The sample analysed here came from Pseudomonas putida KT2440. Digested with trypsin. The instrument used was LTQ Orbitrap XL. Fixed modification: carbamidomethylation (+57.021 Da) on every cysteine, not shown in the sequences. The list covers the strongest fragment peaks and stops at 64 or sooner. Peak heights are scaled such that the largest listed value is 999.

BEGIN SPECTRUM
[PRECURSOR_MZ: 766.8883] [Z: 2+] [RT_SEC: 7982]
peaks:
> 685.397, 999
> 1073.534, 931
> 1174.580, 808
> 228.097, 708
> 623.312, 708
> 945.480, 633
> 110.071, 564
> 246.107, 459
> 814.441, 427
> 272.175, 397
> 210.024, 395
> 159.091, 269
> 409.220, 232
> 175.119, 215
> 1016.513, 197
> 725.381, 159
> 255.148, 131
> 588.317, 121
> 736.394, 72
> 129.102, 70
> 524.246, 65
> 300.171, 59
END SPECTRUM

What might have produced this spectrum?
SSALTGAMEPAAALSR
Probability: 0.99
Not ruled out: -

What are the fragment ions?
y7 at 685.397, y11 at 1073.534, y12 at 1174.580, b3-H2O at 228.097, y9 at 945.480, b3 at 246.107, y8 at 814.441, y1 at 175.119, y10 at 1016.513

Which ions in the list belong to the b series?
b3.

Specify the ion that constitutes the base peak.
The ion y7 gives the peak at m/z 685.397; it corresponds to the last 7 residues (PAAALSR), charge 1+.